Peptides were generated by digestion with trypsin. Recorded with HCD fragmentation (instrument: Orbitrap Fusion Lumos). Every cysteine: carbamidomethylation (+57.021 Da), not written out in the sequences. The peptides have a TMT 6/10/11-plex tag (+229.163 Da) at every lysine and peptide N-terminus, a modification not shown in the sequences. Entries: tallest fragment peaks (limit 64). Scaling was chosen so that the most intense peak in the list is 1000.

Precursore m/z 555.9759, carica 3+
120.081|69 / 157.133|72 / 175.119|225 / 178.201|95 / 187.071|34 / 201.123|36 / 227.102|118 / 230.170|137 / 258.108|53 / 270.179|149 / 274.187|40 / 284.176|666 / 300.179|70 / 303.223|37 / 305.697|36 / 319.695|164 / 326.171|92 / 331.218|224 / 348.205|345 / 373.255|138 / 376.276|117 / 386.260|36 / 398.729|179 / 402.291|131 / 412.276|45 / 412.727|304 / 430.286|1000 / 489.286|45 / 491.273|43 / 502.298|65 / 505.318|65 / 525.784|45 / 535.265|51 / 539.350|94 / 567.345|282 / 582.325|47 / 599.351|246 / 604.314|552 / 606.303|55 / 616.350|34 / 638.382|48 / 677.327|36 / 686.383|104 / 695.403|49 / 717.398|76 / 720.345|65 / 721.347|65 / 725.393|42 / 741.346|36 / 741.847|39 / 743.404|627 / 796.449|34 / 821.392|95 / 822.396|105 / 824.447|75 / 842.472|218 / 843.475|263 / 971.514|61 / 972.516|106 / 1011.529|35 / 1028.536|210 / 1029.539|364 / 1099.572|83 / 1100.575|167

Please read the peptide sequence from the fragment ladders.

Precursor m/z 555.9759 at 3+ works out to 1664.906 Da neutral mass.

Here is the y series, read from the C-terminus and starting from water plus a proton (19.018):
y1 175.119: +156.101 = R
y2 274.187: +99.068 = V
y3 373.255: +99.068 = V
y4 502.298: +129.043 = E
y5 599.351: +97.053 = P
y6 686.383: +87.032 = S
y7 743.404: +57.021 = G
y8 842.472: +99.068 = V
y9 971.514: +129.042 = E
y10 1028.536: +57.022 = G
y11 1099.572: +71.036 = A
From the final y ion to the full peptide (MH+): 566.34 = an open gap

The b series is read from the N-terminus and starts from a proton (1.007):
b1 331.218: +330.211 = T with the terminal +229.16
b2 430.286: +99.068 = V
b3 567.345: +137.059 = H
b4 638.382: +71.037 = A
b5 695.403: +57.021 = G
b6 824.447: +129.044 = E

The matched sequence, TVHAGEVGSPEVVR, has a theoretical mass of 1664.905 Da.

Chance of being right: 0.99
Matched peaks:
| m/z | ion |
|---|---|
| 430.286 | b2 |
| 284.176 | b3++ |
| 743.404 | y7 |
| 348.205 | b5++ |
| 412.727 | b6++ |
| 567.345 | b3 |
| 599.351 | y5 |
| 175.119 | y1 |
| 331.218 | b1 |
| 842.472 | y8 |
| 1028.536 | y10 |
| 319.695 | b4++ |
| 373.255 | y3 |
| 230.170 | cleaved tag |
| 402.291 | a2 |
| 227.102 | PE internal |
| 686.383 | y6 |
| 539.350 | a3 |
| 326.171 | PEV internal |
| 1099.572 | y11 |
| 824.447 | b6 |
| 300.179 | y5++ |
| 502.298 | y4 |
| 971.514 | y9 |
| 258.108 | AGE internal |
| 695.403 | b5 |
| 638.382 | b4 |
| 582.325 | y5-NH3 |
| 412.276 | b2-H2O |
| 725.393 | y7-H2O |
| 274.187 | y2 |
| 303.223 | a1 |
| 187.071 | GE internal |
| 796.449 | a6 |
Looks chimeric with: TSADLQTNACVTR, 3+, precursor 555.95. Ions: b3 489.286, y4 535.265, b4 604.314, y5 606.303, b5 717.398, y6 720.345, y7 821.392